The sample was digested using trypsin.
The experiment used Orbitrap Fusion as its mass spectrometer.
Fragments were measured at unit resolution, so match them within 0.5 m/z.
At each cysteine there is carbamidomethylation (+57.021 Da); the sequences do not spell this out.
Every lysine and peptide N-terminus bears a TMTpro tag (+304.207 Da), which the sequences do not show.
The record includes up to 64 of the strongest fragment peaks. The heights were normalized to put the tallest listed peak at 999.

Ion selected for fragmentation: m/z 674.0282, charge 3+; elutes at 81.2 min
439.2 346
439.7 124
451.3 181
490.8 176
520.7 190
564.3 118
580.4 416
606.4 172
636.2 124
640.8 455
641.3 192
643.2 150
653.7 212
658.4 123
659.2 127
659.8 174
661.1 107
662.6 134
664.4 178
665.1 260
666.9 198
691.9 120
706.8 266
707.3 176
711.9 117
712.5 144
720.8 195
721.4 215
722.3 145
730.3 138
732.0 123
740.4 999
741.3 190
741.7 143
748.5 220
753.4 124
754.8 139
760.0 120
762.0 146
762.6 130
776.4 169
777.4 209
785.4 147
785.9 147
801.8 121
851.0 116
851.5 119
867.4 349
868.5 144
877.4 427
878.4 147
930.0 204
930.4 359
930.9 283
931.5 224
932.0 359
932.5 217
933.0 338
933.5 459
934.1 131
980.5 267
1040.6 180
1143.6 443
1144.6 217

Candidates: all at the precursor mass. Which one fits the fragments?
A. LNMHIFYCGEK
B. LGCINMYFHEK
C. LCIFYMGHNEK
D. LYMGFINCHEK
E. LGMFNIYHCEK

Choice E, LGMFNIYHCEK.

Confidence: high
Peak assignments: y4++ 439.2, y1 451.3, b6++ 490.8, y5++ 520.7, y2 580.4, b3 606.4, b8++ 640.8, b9++ 720.8, y3 740.4, y3 isotope 741.3, b4 753.4, b10++ 785.4, y10++ 801.8, b5 867.4, b5 isotope 868.5, y4 877.4, y4 isotope 878.4, b6 980.5, y5 1040.6, b7 1143.6, b7 isotope 1144.6